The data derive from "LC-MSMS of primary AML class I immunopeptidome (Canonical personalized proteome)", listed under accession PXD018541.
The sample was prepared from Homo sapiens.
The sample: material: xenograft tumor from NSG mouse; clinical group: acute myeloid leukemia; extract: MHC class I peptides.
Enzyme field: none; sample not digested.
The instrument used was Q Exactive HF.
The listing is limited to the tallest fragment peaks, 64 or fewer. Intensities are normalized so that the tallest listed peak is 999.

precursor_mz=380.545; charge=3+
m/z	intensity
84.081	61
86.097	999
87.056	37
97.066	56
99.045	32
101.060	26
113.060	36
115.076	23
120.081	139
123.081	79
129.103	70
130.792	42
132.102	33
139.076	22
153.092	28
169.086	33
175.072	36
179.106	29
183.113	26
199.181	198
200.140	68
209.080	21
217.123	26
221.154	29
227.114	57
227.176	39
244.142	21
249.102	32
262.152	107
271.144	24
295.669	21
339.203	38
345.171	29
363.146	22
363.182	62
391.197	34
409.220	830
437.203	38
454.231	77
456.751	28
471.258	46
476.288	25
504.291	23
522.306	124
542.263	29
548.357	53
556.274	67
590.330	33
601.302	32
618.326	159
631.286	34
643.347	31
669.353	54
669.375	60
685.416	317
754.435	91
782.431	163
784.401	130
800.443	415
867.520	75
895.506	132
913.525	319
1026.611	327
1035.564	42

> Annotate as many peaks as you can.
y(3) +SRF at 409.22, y(4) +I at 522.31, y(5) +F at 669.38, y(6) +D at 784.40, y(7)^2+ +K at 456.75, b(4) at 471.26, b(5) +F at 618.33, y(4)-H2O at 504.29, b(3)-NH3 at 339.20, b(4)-NH3 at 454.23, b(5)-NH3 at 601.30, a(1) at 87.06, a(2) at 200.14, a(5) at 590.33, internal SR at 244.14, internal KDF at 391.20, Imm-K-NH3 at 84.08, Imm-L/I at 86.10, Imm-F at 120.08

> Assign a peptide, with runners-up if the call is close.
1) NLKDFISRF, 0.99

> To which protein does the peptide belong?
Glutathione S-transferase Mu 4 (GSTM4, Q03013), residues 180 to 188 (not unique: other genes encoding it, 3).

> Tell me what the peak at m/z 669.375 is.
It is y(5) at m/z 669.375: the last 5 residues (FISRF), charge 1+.

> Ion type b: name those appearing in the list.
b4 and b5.